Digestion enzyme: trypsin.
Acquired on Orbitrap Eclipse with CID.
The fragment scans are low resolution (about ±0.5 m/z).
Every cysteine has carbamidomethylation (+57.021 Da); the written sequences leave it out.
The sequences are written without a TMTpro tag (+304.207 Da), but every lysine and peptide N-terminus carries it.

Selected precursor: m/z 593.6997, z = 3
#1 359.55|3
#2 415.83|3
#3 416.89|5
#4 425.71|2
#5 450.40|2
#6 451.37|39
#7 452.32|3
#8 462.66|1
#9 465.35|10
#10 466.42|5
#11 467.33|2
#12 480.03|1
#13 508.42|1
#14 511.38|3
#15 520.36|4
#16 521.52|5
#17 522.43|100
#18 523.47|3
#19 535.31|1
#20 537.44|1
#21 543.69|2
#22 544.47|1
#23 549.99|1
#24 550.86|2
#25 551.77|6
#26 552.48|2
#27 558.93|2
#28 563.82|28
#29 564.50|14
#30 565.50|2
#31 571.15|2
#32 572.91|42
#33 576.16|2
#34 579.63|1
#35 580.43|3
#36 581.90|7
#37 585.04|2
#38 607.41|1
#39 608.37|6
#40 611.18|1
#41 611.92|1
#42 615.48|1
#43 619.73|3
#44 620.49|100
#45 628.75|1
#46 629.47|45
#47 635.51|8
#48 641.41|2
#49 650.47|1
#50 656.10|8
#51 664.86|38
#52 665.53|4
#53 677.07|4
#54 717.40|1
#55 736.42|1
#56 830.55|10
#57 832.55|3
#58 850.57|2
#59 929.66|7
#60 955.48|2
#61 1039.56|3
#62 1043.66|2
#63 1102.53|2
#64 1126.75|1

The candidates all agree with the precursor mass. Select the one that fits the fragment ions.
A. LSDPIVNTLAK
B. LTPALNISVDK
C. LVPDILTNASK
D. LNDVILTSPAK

A
Match counts for b and y ions: 12 for A, 3 for B, 2 for C and 3 for D.

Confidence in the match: 0.99
Peak labels: 415.83 -> b5²⁺, 416.89 -> y5-H2O²⁺, 451.37 -> y1, 452.32 -> y1 13C, 465.35 -> b6²⁺, 522.43 -> y2, 523.47 -> y2 13C, 563.82 -> b8-H2O²⁺, 572.91 -> b8²⁺, 580.43 -> y8²⁺, 620.49 -> b3 or b9-H2O²⁺, 629.47 -> b9²⁺, 635.51 -> y3, 656.10 -> b10-H2O²⁺, 664.86 -> b10²⁺, 830.55 -> b5, 832.55 -> y5-H2O, 929.66 -> b6